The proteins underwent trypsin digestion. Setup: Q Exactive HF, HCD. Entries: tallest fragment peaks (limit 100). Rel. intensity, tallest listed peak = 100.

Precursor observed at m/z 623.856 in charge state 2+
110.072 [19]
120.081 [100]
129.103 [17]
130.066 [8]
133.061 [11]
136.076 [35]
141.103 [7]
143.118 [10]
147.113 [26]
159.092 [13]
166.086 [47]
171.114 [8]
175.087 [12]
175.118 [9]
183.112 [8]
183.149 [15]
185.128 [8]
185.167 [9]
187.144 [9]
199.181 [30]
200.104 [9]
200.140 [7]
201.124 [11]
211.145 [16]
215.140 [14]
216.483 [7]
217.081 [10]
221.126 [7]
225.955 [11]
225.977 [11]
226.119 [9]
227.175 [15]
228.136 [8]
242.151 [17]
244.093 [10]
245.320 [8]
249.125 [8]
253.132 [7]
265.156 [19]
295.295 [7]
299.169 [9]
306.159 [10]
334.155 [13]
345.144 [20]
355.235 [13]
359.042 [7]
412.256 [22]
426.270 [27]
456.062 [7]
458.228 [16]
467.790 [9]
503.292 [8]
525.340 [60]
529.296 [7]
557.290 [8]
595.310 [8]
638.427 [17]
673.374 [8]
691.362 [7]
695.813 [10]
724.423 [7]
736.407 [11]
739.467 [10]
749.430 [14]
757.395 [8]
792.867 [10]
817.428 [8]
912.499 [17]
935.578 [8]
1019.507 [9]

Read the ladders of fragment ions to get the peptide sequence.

Neutral mass 1245.697 Da (precursor m/z 623.856, 2+).

b series, N-terminal end first, starting from the mass of a proton (1.007):
b2 227.175: +226.168 = possibly L/I + L/I
b3 355.235: +128.060 = Q
b4 426.270: +71.035 = A
b5 525.340: +99.070 = V
b6 638.427: +113.087 = L/I
b7 739.467: +101.040 = T
From the last b ion to the whole peptide (MH+, less water): 489.23 = a gap of unknown composition

What the steps support is [226.168]QAVLT[489.23]; they leave the rest open. Any L could be I.

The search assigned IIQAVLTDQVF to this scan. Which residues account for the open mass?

226.168: II, 226.168 by calculation
489.23: DQVF, 489.222 by calculation
Total: 1245.697 Da calculated, 1245.697 Da from the precursor.

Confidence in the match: very strong, 99%
Ion assignments:
m/z 120.081: F immonium
m/z 166.086: y1
m/z 199.181: a2
m/z 227.175: b2
m/z 265.156: y2
m/z 299.169: internal-QAV
m/z 345.144: internal-TDQ
m/z 355.235: b3
m/z 412.256: internal-IQAV
m/z 426.270: b4
m/z 458.228: internal-LTDQ
m/z 525.340: b5
m/z 638.427: b6
m/z 739.467: b7